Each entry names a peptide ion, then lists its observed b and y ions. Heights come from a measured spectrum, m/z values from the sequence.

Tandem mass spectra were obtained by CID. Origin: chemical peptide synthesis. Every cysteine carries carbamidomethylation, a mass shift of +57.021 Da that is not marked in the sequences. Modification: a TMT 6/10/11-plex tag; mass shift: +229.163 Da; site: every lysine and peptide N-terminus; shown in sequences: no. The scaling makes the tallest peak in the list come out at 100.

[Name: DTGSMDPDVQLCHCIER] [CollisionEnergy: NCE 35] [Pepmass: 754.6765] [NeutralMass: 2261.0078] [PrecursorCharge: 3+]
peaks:
304.1616|2 <y2>
345.1971|2 <b1>
357.6712|2 <y5(2+)>
417.2456|2 <y3>
437.6866|2 <y6(2+)>
446.2448|1 <b2>
494.2286|3 <y7(2+)>
503.2663|1 <b3>
558.2579|3 <y8(2+)>
577.2762|9 <y4>
590.2983|5 <b4>
607.7921|32 <y9(2+)>
665.3055|1 <y10(2+)>
714.3351|100 <y5>
721.3388|6 <b5>
836.3657|75 <b6>
843.3766|2 <b13(2+)>
874.3658|19 <y6>
908.8924|1 <y15(2+)>
923.3920|1 <b14(2+)>
959.4162|2 <y16(2+)>
987.4499|13 <y7>
1044.4553|7 <b16(2+)>
1048.4454|22 <b8>
1115.5084|8 <y8>
1147.5139|4 <b9>
1275.5724|3 <b10>
1388.6565|1 <b11>

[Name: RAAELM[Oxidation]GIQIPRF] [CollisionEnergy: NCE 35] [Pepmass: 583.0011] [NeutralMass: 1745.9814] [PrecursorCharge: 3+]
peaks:
329.1977|40 <b4(2+)>
385.7397|20 <b5(2+)>
419.2401|60 <y3>
459.2574|40 <b6(2+)>
487.7682|20 <b7(2+)>
528.3455|80 <b3>
532.3242|40 <y4>
544.3102|40 <b8(2+)>
608.3395|100 <b9(2+)>
660.3828|100 <y5>
664.8815|60 <b10(2+)>
830.4883|60 <y7>

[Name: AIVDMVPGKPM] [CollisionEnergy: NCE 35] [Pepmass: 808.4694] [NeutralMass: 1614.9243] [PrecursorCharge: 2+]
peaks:
301.2073|17 <b1>
414.2914|17 <b2>
513.3598|12 <b3>
628.3867|54 <b4>
661.3904|4 <y4>
685.4175|92 <b9(2+)>
733.9439|8 <b10(2+)>
758.4432|100 <y5>
759.4272|67 <b5>
857.5116|17 <y6>
858.4957|62 <b6>
988.5521|29 <y7>
1103.5791|12 <y8>
1202.6475|8 <y9>
1315.7316|4 <y10>